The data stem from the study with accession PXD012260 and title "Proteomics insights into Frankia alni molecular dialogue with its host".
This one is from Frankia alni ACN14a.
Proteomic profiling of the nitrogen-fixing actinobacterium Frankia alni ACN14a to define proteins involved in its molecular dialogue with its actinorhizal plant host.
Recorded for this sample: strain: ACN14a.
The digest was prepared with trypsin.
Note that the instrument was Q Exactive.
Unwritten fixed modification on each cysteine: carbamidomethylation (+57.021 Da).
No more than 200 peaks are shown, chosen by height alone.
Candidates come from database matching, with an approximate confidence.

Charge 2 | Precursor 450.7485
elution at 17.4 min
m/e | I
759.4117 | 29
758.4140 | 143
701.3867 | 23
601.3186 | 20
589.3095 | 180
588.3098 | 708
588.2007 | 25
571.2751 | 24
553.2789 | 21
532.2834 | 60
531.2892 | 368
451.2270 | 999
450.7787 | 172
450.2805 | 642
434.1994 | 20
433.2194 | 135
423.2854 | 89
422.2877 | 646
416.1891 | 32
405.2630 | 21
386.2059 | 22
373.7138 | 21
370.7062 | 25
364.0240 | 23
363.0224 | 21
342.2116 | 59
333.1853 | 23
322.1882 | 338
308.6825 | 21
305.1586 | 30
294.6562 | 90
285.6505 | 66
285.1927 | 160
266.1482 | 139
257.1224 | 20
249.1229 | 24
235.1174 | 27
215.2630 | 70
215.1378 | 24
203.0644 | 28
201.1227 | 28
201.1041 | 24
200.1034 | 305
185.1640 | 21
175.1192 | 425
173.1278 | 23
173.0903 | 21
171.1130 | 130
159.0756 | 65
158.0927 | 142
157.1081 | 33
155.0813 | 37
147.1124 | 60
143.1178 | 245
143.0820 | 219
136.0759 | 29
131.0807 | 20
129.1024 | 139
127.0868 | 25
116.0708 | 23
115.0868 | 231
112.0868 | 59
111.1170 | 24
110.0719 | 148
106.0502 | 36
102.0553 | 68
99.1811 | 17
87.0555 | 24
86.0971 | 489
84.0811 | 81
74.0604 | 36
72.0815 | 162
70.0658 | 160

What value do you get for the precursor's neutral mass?
Take the m/z, subtract 1.00728, multiply what remains by 2, and you get 899.482 Da.

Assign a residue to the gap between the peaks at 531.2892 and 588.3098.
Peak-to-peak difference 57.0206; matches glycine (G), residue mass 57.0215.

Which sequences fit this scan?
{"AAGLGPTSAR": "confident"}

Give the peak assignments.
- immonium P, 70.07
- immonium T, 74.06
- immonium L/I, 86.10
- immonium R-NH3, 112.09
- a2, 115.09
- int. GP-CO, 127.09
- int. SA-CO, 131.08
- b2, 143.08
- int. GL-CO, 143.12
- int. GP, 155.08
- y1-H2O, 157.11
- y1-NH3, 158.09
- int. SA, 159.08
- int. GL, 171.11
- y1, 175.12
- b3, 200.10
- y5++, 266.15
- y6-H2O++, 285.65
- y6++, 294.66
- y3, 333.19
- y8-H2O++, 370.71
- y5, 531.29
- y6, 588.31
- y6 isotope, 589.31
- y7, 701.39
- y8, 758.41
- y8 isotope, 759.41

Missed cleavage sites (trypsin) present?
The peptide contains none.

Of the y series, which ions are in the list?
y1, y3, y5, y6, y7 and y8.

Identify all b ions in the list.
b2 and b3.

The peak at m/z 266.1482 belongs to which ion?
The ion at m/z 266.1482 is y5++, corresponding to the last 5 residues (PTSAR), charge 2+.